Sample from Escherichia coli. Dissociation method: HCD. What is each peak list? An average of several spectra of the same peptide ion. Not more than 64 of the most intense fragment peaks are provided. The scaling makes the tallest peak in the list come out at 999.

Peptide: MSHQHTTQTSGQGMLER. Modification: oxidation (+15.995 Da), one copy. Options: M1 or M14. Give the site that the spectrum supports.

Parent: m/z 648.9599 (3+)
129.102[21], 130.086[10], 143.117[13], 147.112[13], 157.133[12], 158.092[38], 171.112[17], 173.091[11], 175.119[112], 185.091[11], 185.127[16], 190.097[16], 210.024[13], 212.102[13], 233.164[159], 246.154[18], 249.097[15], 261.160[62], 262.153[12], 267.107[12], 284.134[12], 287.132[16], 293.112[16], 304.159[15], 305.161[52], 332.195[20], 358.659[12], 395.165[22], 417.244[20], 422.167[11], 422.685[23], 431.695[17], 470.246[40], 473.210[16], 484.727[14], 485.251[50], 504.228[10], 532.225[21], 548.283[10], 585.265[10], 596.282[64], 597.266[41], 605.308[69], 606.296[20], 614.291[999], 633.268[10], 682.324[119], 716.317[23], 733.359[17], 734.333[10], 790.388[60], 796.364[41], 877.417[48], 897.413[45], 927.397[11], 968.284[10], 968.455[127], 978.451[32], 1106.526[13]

The assignment to M1 agrees with y5+ at 605.308, y7+ at 790.388 and y8+ at 877.417, while the assignment to M14 does not. The modification resides on M1; written in full, M[Oxidation]SHQHTTQTSGQGMLER.

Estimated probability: 0.90
Explained peaks:
175.119	y1+ +R
304.159	y2+ +E
417.244	y3+ +L
548.283	y4+ +M
605.308	y5+ +G
733.359	y6+ +Q
790.388	y7+ +G
877.417	y8+ +S
978.451	y9+ +T
1106.526	y10+ +Q
158.092	y1-NH3+
287.132	y2-NH3+